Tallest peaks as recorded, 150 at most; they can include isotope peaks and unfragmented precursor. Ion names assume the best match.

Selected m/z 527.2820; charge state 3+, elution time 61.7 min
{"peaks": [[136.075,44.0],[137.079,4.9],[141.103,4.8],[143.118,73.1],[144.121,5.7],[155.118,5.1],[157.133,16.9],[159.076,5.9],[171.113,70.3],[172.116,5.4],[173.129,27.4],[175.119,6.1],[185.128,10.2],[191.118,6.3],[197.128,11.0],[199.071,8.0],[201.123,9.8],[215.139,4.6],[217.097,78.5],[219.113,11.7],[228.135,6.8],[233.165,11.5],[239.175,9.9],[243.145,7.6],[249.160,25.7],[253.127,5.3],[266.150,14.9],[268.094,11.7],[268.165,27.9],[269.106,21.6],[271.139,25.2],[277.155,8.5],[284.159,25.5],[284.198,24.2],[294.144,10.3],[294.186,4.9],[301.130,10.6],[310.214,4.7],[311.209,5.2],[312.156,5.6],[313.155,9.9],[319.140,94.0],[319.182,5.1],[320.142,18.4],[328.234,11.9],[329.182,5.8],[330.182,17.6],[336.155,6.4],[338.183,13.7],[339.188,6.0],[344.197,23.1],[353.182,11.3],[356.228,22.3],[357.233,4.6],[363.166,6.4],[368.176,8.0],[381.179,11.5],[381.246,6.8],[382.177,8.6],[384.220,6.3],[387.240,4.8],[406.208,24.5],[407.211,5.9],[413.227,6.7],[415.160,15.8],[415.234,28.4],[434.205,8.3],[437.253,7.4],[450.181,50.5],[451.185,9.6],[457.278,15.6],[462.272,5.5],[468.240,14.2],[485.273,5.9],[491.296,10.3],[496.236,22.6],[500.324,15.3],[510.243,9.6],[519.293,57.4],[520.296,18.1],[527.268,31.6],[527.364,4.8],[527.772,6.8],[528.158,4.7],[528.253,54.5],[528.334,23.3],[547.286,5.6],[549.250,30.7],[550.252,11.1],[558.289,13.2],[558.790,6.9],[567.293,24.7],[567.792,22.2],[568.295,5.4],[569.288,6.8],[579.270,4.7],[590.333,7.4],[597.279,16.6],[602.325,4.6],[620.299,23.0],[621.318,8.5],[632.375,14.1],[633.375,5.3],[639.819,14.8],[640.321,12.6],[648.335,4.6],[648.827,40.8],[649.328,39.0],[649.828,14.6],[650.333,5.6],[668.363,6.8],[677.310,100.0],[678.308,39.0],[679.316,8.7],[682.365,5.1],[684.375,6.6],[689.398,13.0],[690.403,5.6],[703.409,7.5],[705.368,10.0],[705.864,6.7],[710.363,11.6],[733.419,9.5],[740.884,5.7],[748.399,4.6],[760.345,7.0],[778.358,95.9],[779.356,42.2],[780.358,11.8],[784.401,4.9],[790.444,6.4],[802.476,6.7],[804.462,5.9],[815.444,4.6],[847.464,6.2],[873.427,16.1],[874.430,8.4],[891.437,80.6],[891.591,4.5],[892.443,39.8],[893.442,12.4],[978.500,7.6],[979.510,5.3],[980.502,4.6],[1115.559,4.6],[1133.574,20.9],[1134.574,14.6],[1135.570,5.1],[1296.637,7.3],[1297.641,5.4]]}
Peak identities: [(319.140, "y2 +HY"), (450.181, "y3 +M"), (549.250, "y4 +V"), (677.310, "y6 +GA"), (778.358, "y7 +T"), (891.437, "y8 +L"), (1133.574, "y9 +K[GG]"), (567.293, "y9²⁺"), (1296.637, "y10 +Y"), (648.827, "y10²⁺"), (705.368, "y11²⁺ +I"), (740.884, "y12²⁺ +A"), (171.113, "b2 +VA"), (284.198, "b3 +I"), (689.398, "b5 +YK[GG]"), (802.476, "b6 +L"), (301.130, "y2-H2O"), (760.345, "y7-H2O"), (873.427, "y8-H2O"), (1115.559, "y9-H2O"), (558.289, "y9-H2O²⁺"), (639.819, "y10-H2O²⁺"), (143.118, "a2"), (157.133, "int. AI-CO"), (159.076, "int. TG"), (185.128, "int. AI"), (197.128, "int. LT-H2O"), (215.139, "int. LT"), (228.135, "int. GAV"), (249.160, "int. IY-CO"), (269.106, "int. MH"), (277.155, "int. IY"), (328.234, "int. K[GG]L-CO"), (329.182, "int. TGAV"), (356.228, "int. K[GG]L"), (368.176, "int. VMH"), (406.208, "int. YK[GG]"), (457.278, "int. K[GG]LT"), (519.293, "int. IYK[GG]"), (590.333, "int. AIYK[GG]"), (632.375, "int. IYK[GG]L"), (136.075, "imm(Y)"), (137.079, "imm(Y) 13C"), (144.121, "a2 13C"), (172.116, "b2 13C"), (320.142, "y2 13C"), (357.233, "int. K[GG]L 13C"), (407.211, "int. YK[GG] 13C"), (451.185, "y3 13C"), (520.296, "int. IYK[GG] 13C"), (550.252, "y4 13C"), (558.790, "y9-H2O²⁺ 13C"), (567.792, "y9²⁺ 13C"), (568.295, "y9²⁺ 13C2"), (633.375, "int. IYK[GG]L 13C"), (640.321, "y10-H2O²⁺ 13C"), (649.328, "y10²⁺ 13C"), (649.828, "y10²⁺ 13C2"), (650.333, "y10²⁺ 13C3"), (678.308, "y6 13C"), (679.316, "y6 13C2"), (690.403, "b5 13C"), (705.864, "y11²⁺ 13C"), (779.356, "y7 13C"), (780.358, "y7 13C2"), (874.430, "y8-H2O 13C"), (892.443, "y8 13C"), (893.442, "y8 13C2"), (1134.574, "y9 13C"), (1135.570, "y9 13C2"), (1297.641, "y10 13C")]
Peptide: VAIYK[GG]LTGAVMHY
ID confidence: 99%
Close rivals: -
Precursor error: +0.8 ppm
Matched intensity: 63%
Cleavages seen: 10 of 12
Measured neutral mass: 1578.824 Da
Peptide ends: one end was not made by the enzyme

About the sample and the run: The specimen is from Mus musculus. Experimental condition: material: tibialis anterior muscle (pooled); extract: diGly (K-ε-GG) ubiquitin remnant peptide enrichment. Proteolytic enzyme: trypsin. Spectra were acquired by HCD fragmentation; the instrument was Orbitrap Fusion Lumos.